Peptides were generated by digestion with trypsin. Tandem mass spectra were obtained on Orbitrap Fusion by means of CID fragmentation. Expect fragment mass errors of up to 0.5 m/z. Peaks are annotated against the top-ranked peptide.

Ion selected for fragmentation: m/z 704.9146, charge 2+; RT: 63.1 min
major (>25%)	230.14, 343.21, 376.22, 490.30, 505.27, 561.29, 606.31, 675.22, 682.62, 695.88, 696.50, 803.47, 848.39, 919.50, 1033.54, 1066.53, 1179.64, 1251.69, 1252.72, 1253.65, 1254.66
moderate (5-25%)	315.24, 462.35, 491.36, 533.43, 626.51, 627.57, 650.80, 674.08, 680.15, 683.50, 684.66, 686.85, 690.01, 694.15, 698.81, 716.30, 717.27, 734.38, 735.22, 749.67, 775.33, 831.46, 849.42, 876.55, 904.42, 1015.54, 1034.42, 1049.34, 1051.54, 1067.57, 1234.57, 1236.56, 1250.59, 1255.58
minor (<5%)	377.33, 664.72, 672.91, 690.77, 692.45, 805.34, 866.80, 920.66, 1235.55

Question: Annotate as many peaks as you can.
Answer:
m/z 376.22: y1 +K[TMT6plex]
m/z 505.27: y2 +E
m/z 606.31: y3 +T
m/z 734.38: y4 +Q
m/z 848.39: y5 +N
m/z 919.50: y6 +A
m/z 1066.53: y7 +F
m/z 343.21: b1 +[TMT6plex]-L
m/z 490.30: b2 +F
m/z 561.29: b3 +A
m/z 675.22: b4 +N
m/z 803.47: b5 +Q
m/z 904.42: b6 +T
m/z 1033.54: b7 +E
m/z 716.30: y4-18
m/z 831.46: y5-17
m/z 1015.54: b7-18
m/z 315.24: a1
m/z 462.35: a2
m/z 533.43: a3
m/z 775.33: a5
m/z 876.55: a6
m/z 695.88: p-18^2+
m/z 377.33: y1 isotope
m/z 491.36: b2 isotope
m/z 735.22: y4 isotope
m/z 849.42: y5 isotope
m/z 920.66: y6 isotope
m/z 1034.42: b7 isotope
m/z 1067.57: y7 isotope

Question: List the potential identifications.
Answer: [TMT6plex]-LFANQTEK[TMT6plex]
Estimated probability: 99%
Could also be: none close

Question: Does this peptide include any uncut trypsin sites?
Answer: Count: 0.

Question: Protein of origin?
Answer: NADH-cytochrome b5 reductase 3 (CYB5R3, P00387), residues 207 to 214 (not unique: other genes encoding it, 1).

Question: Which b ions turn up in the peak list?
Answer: b1, b2, b3, b4, b5, b6 and b7.